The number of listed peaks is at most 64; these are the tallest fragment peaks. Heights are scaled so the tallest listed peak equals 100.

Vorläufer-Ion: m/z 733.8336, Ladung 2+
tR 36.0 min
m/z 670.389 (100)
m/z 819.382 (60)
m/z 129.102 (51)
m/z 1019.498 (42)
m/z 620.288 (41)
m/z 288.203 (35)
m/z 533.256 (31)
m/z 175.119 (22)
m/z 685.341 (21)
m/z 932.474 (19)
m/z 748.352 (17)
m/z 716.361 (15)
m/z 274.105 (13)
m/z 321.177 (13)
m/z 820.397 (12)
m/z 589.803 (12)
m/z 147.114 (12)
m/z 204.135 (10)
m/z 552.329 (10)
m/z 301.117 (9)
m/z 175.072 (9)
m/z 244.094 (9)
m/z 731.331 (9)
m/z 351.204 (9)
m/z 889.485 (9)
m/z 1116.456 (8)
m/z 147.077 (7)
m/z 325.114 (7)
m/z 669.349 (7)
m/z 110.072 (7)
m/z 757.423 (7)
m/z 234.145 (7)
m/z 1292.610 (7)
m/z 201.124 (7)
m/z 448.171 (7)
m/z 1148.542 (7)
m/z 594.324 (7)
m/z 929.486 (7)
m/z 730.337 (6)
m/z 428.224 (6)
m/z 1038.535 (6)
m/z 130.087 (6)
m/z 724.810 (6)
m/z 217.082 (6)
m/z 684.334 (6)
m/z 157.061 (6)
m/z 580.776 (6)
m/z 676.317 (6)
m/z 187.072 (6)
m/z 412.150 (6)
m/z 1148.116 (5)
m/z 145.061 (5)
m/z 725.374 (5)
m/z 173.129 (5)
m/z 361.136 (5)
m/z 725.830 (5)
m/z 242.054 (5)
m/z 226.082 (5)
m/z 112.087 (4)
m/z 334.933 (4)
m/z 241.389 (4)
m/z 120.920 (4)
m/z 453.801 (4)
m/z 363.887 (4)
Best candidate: SSSGESLAQSPDSSK
How sure: very high
Backbone bonds with an ion: 11 of 14
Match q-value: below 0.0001
Protein: Serine-rich coiled-coil domain-containing protein 2 (CCSER2, Q9H7U1)
Precursor neutral mass: 1465.653 Da
Fragment assignments: 147.114: y1 | 234.145: y2 | 321.177: y3 | 533.256: y5 | 620.288: y6 | 748.352: y7 | 819.382: y8 | 932.474: y9 | 1019.498: y10 | 1148.542: y11 | 1292.610: y13 | 175.072: b2 | 448.171: b5 | 129.102: y1-H2O | 130.087: y1-NH3 | 730.337: y7-H2O | 731.331: y7-NH3 | 157.061: b2-H2O | 244.094: b3-H2O | 301.117: b4-H2O | 147.077: a2 | 274.105: SGE internal | 361.136: SSGE internal

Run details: Species listed for the study: Homo sapiens and Mus musculus. The proteins had been digested by trypsin. Analysis was carried out on Q Exactive.